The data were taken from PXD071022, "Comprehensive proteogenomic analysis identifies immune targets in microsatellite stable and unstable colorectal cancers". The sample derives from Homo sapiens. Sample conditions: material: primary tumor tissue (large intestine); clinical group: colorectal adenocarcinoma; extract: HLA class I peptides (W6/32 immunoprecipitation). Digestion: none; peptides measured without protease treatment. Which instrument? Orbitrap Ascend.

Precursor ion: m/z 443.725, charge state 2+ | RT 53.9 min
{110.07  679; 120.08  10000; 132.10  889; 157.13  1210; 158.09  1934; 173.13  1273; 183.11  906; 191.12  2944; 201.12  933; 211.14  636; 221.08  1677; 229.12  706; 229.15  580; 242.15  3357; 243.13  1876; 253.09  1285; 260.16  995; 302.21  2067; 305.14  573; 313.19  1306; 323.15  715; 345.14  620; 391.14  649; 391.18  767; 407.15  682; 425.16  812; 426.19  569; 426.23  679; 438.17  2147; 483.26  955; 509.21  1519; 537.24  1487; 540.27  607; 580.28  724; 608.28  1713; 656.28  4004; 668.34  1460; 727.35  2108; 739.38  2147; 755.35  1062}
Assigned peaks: 120.08 (imm. F), 656.28 (b6), 191.12 (a2), 438.17 (internal NAHD), 739.38 (y7), 727.35 (a7), 668.34 (y6), 755.35 (b7), 483.26 (y4), 132.10 (y1), 323.15 (internal NAH), 110.07 (imm. H)
Best candidate: FANAHDVL
ID confidence: strong, 95%
Modified residues: none
Elemental formula: C40H59N11O12
Monoisotopic mass: 885.4345 Da
Backbone bonds with an ion: 5 of 7
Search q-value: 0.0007
Protein: Transmembrane protein 9B (TMEM9B, Q9NQ34)
Residues: 152-159
Measured neutral mass: 885.435 Da
Order not fixed by the main ion series: N3-A4, H5-D6